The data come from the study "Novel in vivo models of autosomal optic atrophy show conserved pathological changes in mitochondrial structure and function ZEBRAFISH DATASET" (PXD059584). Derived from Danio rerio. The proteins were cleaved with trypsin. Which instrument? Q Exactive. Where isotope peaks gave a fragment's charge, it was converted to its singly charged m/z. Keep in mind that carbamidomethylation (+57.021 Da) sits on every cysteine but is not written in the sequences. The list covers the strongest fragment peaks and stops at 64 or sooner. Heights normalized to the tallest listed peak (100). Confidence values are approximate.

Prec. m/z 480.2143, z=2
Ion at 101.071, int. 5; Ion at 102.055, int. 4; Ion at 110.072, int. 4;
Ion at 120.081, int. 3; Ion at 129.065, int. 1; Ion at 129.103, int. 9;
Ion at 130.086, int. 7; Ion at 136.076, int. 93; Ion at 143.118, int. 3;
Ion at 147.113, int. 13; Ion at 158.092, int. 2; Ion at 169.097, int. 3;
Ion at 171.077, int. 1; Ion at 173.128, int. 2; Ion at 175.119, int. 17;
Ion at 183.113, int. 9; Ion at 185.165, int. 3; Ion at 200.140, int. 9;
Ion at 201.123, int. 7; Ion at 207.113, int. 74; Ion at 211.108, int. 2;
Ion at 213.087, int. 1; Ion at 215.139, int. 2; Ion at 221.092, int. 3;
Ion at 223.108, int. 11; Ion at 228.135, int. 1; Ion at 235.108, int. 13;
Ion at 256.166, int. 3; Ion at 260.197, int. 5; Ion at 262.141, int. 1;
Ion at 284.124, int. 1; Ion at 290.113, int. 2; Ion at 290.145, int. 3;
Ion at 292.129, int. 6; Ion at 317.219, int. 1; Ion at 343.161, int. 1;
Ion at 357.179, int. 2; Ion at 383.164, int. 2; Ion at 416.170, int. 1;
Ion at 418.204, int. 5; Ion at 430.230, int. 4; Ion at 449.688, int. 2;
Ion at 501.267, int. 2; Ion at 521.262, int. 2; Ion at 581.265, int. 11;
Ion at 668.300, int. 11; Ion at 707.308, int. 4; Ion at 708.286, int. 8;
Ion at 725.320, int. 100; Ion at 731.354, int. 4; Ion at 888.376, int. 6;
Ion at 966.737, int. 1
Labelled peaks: 175.119 y1; 290.145 y2; 418.204 y3; 581.265 y4; 668.300 y5; 725.320 y6; 888.376 y7; 235.108 b2; 292.129 b3; 158.092 y1-NH3; 707.308 y6-H2O; 708.286 y6-NH3; 207.113 a2; 221.092 int. YG; 101.071 immonium Q; 136.076 immonium Y
Match: AYGSYQDR
Confidence in the match: 0.99
Mods: none; Mass error: -0.4 ppm; Bonds covered: 7 of 7; Protein match: Hyaluronan and proteoglycan link protein 1a (hapln1a, Q1LXE1); Organism: Danio rerio; Observed mass: 958.414 Da